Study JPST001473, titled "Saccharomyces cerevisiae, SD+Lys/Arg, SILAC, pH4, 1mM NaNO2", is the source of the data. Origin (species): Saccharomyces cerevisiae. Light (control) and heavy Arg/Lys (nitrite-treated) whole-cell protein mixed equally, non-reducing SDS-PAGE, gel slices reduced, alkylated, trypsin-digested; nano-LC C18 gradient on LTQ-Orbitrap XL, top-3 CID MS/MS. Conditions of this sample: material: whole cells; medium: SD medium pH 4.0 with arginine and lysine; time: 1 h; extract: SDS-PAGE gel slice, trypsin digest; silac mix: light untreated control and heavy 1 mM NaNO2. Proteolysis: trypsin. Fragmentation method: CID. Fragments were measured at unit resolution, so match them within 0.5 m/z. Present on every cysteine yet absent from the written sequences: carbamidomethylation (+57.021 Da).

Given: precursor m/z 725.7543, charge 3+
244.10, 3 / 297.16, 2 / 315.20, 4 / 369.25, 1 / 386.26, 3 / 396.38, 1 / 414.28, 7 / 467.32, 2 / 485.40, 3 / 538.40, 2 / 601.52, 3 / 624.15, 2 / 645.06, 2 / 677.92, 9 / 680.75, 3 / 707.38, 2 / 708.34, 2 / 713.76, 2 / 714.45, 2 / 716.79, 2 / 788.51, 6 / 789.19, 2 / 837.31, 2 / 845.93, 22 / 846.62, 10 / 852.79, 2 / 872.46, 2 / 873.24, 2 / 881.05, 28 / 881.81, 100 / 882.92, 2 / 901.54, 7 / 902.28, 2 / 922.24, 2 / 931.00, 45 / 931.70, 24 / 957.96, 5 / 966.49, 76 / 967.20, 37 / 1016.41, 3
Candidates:
- SGVAVADESLTAFNDLK[Label:2H(4)]LGK[Label:2H(4)]K[Label:2H(4)] | 0.90
PTMs: a SILAC label on K17, a SILAC label on K20 and a SILAC label on K21
Formula: C95H147[2H]12N25O32
Calculated mass: 2174.2336 Da
Share of listed intensity explained: 64%
Backbone bonds with an ion: 6 of 20
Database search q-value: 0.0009
From protein: Cofilin (COF1, Q03048)
Location: 4-24
Species: Saccharomyces cerevisiae
Precursor neutral mass: 2174.241 Da
Order not shown by the fragments: S1-G2, D7-L10, T11-K21
Labelled peaks:
244.10,b3
315.20,b4
386.26,a5
414.28,b5
467.32,b6-H2O
485.40,b6
624.15,y11^2
677.92,y19^3
845.93,y15^2
881.81,y16^2
922.24,y17-H2O^2
931.00,y17^2
966.49,y18^2
1016.41,y19^2